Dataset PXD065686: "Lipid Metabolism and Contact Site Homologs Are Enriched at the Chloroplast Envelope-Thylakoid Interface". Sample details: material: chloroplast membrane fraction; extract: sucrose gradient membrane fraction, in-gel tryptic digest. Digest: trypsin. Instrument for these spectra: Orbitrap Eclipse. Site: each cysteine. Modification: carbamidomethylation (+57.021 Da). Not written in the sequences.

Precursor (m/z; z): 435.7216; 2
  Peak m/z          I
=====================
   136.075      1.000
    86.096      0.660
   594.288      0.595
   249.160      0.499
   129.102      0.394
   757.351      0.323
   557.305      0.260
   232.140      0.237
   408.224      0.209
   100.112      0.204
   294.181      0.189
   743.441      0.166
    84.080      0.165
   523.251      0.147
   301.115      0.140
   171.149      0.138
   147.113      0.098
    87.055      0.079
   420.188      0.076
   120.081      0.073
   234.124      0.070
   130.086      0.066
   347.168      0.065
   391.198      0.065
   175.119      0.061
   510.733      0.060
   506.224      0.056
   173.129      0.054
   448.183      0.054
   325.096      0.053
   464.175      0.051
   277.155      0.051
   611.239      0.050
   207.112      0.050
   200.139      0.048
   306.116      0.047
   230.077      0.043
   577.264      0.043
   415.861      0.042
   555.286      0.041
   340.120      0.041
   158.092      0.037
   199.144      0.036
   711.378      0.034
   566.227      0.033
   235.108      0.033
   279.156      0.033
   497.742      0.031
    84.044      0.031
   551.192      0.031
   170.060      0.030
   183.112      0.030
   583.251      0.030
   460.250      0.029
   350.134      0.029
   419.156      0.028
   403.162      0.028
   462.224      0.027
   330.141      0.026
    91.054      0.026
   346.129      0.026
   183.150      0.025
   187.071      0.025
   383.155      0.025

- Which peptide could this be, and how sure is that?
  LYADNFK, near certain

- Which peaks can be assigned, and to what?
  y1 +K	147.113
y2 +F	294.181
y3 +N	408.224
y4 +D	523.251
y5 +A	594.288
y6 +Y	757.351
b2 +LY	277.155
b5 +ADN	577.264
y1-H2O	129.102
y1-NH3	130.086
y3-NH3	391.198
y4-NH3	506.224
a2	249.160
internal AD	187.071
internal YA-CO	207.112
internal DN	230.077
internal YA	235.108
internal ADN	301.115
internal YAD	350.134
internal ADNF	448.183
internal YADN	464.175
immonium K-NH3	84.080
immonium L/I	86.096
immonium N	87.055
immonium F	120.081
immonium Y	136.075

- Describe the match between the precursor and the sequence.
  The expected m/z is 435.7214, making the error +0.4 ppm.